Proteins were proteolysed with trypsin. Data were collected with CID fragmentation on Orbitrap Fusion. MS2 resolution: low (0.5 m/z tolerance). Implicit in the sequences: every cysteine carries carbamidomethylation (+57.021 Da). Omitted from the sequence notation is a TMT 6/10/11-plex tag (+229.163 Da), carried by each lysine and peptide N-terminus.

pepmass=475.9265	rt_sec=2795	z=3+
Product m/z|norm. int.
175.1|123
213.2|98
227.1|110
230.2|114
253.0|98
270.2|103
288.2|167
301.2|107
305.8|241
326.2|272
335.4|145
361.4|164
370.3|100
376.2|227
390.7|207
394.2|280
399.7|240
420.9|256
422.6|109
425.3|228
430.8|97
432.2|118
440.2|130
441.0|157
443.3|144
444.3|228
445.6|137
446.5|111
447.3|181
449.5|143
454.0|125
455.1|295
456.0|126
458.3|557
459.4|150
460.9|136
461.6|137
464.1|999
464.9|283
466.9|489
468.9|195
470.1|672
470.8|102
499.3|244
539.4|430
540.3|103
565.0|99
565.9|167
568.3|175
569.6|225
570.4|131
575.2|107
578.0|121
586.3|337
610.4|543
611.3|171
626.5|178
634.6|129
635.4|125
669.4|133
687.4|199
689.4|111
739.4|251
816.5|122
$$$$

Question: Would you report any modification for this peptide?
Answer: None to report.

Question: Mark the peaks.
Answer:
175.1 y1 +R
288.2 y2 +I
425.3 y3 +H
539.4 y4 +N
610.4 y5 +A
305.8 y5++
739.4 y6 +E
420.9 y7++ +T
464.1 y8++ +S
301.2 b1 +A
499.3 b3 +PT
586.3 b4 +S
687.4 b5 +T
816.5 b6 +E
444.3 b7++ +A
626.5 b10++ +NHI
568.3 b4-H2O
669.4 b5-H2O
270.2 y2-H2O or y4++
370.3 a2 or y6++
470.1 precursor-H2O+++
540.3 y4 isotope
611.3 y5 isotope

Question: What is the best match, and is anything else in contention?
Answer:
- APTSTEANHIR	0.99

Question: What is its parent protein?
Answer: Nucleolar protein 14 (NOP14, P78316), residues 674 to 684.